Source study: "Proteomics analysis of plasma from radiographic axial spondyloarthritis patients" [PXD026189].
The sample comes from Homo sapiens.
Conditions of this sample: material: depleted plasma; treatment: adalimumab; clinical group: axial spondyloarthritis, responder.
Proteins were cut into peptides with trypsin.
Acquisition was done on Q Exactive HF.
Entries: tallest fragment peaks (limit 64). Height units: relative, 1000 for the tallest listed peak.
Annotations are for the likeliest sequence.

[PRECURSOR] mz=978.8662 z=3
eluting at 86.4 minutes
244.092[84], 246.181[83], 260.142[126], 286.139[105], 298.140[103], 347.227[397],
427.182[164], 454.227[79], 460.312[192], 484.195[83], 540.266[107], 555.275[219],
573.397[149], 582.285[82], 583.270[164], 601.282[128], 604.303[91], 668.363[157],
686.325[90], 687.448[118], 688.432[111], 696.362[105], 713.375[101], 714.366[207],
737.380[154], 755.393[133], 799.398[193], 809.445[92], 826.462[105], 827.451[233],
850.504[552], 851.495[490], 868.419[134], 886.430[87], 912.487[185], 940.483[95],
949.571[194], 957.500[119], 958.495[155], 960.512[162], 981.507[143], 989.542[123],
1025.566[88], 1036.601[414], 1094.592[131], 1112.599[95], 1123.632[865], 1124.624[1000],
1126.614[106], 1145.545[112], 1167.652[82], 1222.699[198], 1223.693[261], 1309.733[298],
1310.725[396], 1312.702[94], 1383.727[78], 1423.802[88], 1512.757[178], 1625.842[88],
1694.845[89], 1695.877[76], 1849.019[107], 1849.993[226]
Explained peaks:
1123.632  y10
850.504  y7
1036.601  y9
347.227  y3
1309.733  y12
1223.693  y11 isotope
827.451  b8
714.366  b7
1222.699  y11
949.571  y8
460.312  y4
1512.757  b14
583.270  b6-H2O
427.182  internal-PEAE
958.495  b9
573.397  y5
601.282  b6
260.142  internal-MK
540.266  internal-PEAEL
286.139  b3
696.362  b7-H2O
298.140  internal-PEA
940.483  b9-H2O
809.445  b8-H2O
1625.842  b15
246.181  y2
1167.652  y21++
1383.727  b13
Sequence: AVDQ[Deamidated]SVLLMKPEAELSVSSVYNLLTVK - 0.95
Monoisotopic mass: 2933.5671 Da | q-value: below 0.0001 | Neutral mass: 2933.577 Da